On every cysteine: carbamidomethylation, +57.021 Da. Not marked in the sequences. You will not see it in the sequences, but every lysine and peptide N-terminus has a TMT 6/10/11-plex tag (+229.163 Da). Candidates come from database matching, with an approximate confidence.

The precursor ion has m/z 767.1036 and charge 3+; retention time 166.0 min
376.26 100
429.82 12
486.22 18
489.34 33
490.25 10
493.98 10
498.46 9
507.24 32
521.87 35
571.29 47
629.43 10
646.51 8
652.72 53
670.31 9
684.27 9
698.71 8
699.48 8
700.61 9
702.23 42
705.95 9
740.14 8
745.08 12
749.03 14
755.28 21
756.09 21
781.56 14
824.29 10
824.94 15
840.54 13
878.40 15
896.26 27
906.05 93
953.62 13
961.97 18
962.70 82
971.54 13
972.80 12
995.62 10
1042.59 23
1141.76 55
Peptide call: NTTAQLIAVYVDEYLK 0.99
Mods: only the fixed ones
Theoretical neutral mass: 2298.2877 Da
Precursor mass error: +0.6 ppm
Backbone bonds with an ion: 9 of 15
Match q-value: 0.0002
Species: Paratrimastix pyriformis
Neutral mass: 2298.289 Da
Identified fragments:
y1+ 376.26
b14++ 906.05
b15++ 962.70
b9+ 1141.76
b10++ 652.72
b9++ 571.29
b11++ 702.23
b8++ 521.87
y2+ 489.34
y5+ 896.26
b8+ 1042.59
b13++ 824.94
y5-H2O+ 878.40
y4+ 781.56
b7+ 971.54
b6-H2O+ 840.54
b7-H2O+ or b15-H2O++ 953.62
y2+ M+1 490.25
y8++ 629.43
y6+ 995.62
y6++ 498.46

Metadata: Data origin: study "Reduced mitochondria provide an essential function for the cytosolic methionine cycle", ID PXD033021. The sample analysed here came from Paratrimastix pyriformis. The sample was digested using trypsin. Setup: Orbitrap Fusion, CID. MS2 resolution: low (0.5 m/z tolerance).